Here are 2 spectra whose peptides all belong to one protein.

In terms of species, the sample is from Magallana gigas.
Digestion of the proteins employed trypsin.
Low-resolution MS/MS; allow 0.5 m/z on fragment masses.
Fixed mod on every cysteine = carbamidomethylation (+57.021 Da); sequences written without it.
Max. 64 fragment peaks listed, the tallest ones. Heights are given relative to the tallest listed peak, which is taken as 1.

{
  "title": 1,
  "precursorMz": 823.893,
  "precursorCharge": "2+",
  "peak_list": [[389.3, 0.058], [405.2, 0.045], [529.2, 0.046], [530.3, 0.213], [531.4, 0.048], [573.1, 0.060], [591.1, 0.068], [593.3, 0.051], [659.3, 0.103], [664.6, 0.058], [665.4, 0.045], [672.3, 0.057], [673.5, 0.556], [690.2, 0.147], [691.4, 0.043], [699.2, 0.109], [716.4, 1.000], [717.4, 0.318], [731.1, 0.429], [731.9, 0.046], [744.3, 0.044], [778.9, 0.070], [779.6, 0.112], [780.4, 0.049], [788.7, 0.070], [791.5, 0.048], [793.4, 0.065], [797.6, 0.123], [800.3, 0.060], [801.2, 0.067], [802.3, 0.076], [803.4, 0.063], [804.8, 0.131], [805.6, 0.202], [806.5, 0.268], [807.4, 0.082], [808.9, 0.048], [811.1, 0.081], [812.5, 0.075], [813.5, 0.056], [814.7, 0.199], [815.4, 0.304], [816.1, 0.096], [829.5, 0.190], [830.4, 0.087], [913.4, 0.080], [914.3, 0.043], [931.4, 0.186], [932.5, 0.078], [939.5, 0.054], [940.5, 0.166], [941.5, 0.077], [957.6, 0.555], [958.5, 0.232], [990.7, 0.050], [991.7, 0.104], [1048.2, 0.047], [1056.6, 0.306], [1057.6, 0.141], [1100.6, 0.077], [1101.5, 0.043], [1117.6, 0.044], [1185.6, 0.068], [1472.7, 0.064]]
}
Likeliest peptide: GEDCEVQIGENKLR 0.99
Fragment matches: 530.3 -> y4; 659.3 -> y5; 716.4 -> y6; 829.5 -> y7; 957.6 -> y8; 1056.6 -> y9; 1185.6 -> y10; 593.3 -> y10(2+); 673.5 -> y11(2+); 731.1 -> y12(2+); 591.1 -> b5; 690.2 -> b6; 931.4 -> b8; 1117.6 -> b10; 1472.7 -> b13; 812.5 -> y7-NH3; 939.5 -> y8-H2O; 940.5 -> y8-NH3; 573.1 -> b5-H2O; 672.3 -> b6-H2O; 800.3 -> b7-H2O; 801.2 -> b7-NH3; 913.4 -> b8-H2O; 814.7 -> p-H2O(2+); 531.4 -> y4 isotope; 691.4 -> b6 isotope; 717.4 -> y6 isotope; 830.4 -> y7 isotope; 932.5 -> b8 isotope; 941.5 -> y8-NH3 isotope; 958.5 -> y8 isotope; 1057.6 -> y9 isotope

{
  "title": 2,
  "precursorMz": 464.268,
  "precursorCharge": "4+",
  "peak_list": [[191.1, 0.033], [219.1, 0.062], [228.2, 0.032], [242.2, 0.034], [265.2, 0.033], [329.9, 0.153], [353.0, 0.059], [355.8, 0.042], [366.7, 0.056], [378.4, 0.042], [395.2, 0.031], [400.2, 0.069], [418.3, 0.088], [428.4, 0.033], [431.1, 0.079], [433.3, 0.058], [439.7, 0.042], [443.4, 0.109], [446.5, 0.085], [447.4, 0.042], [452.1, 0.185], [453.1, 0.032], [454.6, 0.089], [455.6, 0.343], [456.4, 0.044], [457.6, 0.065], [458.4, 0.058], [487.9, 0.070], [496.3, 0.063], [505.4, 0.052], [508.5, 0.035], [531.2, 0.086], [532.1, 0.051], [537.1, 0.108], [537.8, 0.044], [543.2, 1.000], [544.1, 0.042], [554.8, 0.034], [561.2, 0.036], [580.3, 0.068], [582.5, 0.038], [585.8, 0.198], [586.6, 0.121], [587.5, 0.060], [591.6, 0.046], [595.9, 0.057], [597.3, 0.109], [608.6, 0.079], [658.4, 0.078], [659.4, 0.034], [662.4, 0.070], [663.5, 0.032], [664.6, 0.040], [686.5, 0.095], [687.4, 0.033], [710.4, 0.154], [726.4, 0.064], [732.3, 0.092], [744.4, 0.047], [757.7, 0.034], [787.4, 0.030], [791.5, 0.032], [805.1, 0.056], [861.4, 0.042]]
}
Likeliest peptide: VKLSVHQFKPEDISVK 0.98
Fragment matches: 446.5 -> y4; 561.2 -> y5; 787.4 -> y7; 595.9 -> y10(2+); 443.4 -> y11(3+); 543.2 -> y14(3+); 585.8 -> y15(3+); 537.1 -> b14(3+) or y14-H2O(3+)

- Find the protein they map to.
  Alpha-crystallin B chain (CGI_10012084, K1PS84).

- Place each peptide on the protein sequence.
  GEDCEVQIGENKLR (88-101), VKLSVHQFKPEDISVK (102-117).

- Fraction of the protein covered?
  The coverage comes to 30 of 194 residues, or 15%.